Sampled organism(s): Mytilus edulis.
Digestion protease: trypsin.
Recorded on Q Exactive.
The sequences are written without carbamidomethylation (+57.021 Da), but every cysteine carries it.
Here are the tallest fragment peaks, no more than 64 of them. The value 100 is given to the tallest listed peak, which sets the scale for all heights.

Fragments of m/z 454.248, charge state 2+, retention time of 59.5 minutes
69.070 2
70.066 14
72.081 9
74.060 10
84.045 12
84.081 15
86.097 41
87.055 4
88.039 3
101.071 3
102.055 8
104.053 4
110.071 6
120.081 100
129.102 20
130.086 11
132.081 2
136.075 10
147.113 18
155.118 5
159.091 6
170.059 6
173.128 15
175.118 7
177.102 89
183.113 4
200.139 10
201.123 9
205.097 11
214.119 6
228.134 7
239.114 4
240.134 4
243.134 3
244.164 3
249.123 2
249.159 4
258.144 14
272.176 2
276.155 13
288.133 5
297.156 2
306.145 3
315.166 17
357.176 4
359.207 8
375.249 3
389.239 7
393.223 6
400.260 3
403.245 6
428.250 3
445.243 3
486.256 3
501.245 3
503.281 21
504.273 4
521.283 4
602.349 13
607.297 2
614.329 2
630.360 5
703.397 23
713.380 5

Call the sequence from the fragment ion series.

The precursor ion at m/z 454.248 carries charge 2+, so its neutral mass is 906.481 Da.

From the C-terminus, the y series, with water plus one proton (19.018) as its origin:
y1 147.113: +128.095 = K
y2 276.155: +129.042 = E
y3 389.239: +113.084 = L/I
y4 503.281: +114.042 = N
y5 602.349: +99.068 = V
y6 703.397: +101.048 = T
MH+ - last y ion: 204.09 = maybe F + G; order not shown

We read the b series from the N-terminus, starting from a proton (1.007):
b2 205.097: +204.090 = maybe F + G; order not shown
b3 306.145: +101.048 = T

What the steps support is (204.090 Da)TVNLEK; they leave the rest open. I and L are not distinguished.

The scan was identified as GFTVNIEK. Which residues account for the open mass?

- GF: calculated 204.090, observed 204.090
Peptide mass: 906.481 Da (calculated).

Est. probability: 0.99
Fragment matches:
72.081,imm(V)
74.060,imm(T)
84.045,imm(E-H2O)
84.081,imm(K-NH3)
86.097,imm(L/I)
87.055,imm(N)
102.055,imm(E)
120.081,imm(F)
129.102,y1-H2O
130.086,y1-NH3
147.113,y1
173.128,TV-CO internal
177.102,a2
183.113,TV-H2O internal
200.139,NI-CO internal
201.123,TV internal
205.097,b2
214.119,VN internal
228.134,NI internal
243.134,IE internal
249.123,FT internal
258.144,y2-H2O
276.155,y2
288.133,b3-H2O
297.156,TVN-H2O internal
306.145,b3
315.166,TVN internal
357.176,NIE internal
389.239,y3
428.250,TVNI internal
445.243,prec-H2O 2+
486.256,y4-NH3
501.245,b5-H2O
503.281,y4
602.349,y5
614.329,b6-H2O
703.397,y6